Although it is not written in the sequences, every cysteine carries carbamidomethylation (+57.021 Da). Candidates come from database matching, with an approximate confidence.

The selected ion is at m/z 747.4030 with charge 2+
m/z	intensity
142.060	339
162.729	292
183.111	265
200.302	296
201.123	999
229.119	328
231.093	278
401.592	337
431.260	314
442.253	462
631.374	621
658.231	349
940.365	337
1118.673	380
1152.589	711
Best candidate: EVLTSWFSLGNLK
Confidence in the match: 0.90
Close rivals: -
PTMs: none | Molecular formula: C70H108N16O20 | Mass error: -0.8 ppm | Share of listed intensity explained: 47% | From protein: Malonyl-CoA decarboxylase, mitochondrial (mlcd-1, Q20048) | Precursor neutral mass: 1492.791 Da
Fragment assignments: 431.260 y4+, 631.374 y6+, 1152.589 y10+, 229.119 b2+, 201.123 a2+

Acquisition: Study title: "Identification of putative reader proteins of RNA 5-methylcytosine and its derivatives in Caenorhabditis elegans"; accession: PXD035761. The sample was obtained from Caenorhabditis elegans. Recorded for this sample: material: whole worm lysate, RNA bait pulldown; time: gravid adult; medium: NGM plates with E. coli HB101. The digestion used trypsin. Measurements were performed with Q Exactive as the instrument. Note that fragments of known charge are reported as if singly charged.